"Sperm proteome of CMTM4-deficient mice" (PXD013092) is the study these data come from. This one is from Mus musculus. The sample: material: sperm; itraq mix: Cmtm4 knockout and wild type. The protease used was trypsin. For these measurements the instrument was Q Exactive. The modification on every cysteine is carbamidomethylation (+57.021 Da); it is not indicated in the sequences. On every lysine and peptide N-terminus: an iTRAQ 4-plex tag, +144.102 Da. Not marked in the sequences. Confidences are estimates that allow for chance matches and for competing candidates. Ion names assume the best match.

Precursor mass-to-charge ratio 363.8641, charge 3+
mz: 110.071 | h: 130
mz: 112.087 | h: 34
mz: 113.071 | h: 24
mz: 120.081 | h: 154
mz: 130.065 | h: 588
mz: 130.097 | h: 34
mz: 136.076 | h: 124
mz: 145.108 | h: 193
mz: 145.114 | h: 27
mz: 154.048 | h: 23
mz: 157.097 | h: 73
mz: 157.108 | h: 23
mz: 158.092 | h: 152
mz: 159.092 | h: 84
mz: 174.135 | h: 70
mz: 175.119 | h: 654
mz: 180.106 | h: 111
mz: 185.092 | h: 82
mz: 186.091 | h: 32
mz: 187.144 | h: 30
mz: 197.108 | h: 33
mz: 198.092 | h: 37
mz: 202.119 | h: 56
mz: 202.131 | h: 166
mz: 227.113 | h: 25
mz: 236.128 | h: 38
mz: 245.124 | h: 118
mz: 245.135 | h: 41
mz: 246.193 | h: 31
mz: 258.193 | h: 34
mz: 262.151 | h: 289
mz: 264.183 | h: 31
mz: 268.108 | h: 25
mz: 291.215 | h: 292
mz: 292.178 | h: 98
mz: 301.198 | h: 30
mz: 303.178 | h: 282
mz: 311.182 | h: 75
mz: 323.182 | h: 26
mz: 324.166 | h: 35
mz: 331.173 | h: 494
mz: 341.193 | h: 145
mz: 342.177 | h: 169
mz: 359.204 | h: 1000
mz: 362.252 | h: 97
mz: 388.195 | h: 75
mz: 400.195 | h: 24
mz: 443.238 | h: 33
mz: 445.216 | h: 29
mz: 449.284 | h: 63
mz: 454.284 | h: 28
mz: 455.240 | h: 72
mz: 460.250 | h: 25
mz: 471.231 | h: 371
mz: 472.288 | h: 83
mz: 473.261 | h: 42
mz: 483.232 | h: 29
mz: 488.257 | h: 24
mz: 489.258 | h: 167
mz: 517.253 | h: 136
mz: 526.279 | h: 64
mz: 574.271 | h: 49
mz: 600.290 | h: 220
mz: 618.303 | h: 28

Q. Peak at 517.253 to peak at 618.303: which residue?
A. A difference of 101.050 is observed; it matches threonine (T), residue mass 101.048.

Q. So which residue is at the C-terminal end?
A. The residue is arginine (R).

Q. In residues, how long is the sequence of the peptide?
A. Residues: 8.

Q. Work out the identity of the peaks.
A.
mz,ion
175.119,y1 +R
262.151,y2 +S
359.204,y3 +P
180.106,y3^2+
472.288,y4 +L
202.131,b1 +G
331.173,b2 +E
517.253,b3 +W
618.303,b4 +T
157.108,y1-H2O
158.092,y1-NH3
245.124,y2-NH3
341.193,y3-H2O
342.177,y3-NH3
600.290,b4-H2O
174.135,a1
303.178,a2
489.258,a3
157.097,internal PS-CO
185.092,internal PS
112.087,imm(R-NH3)
159.092,imm(W)
145.108,cleaved tag

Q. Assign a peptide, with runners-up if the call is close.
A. GEWTLPSR, probability 99%

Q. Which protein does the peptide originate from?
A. Palmitoyl-protein thioesterase ABHD10, mitochondrial (Abhd10, Q6PE15), residues 192 to 199.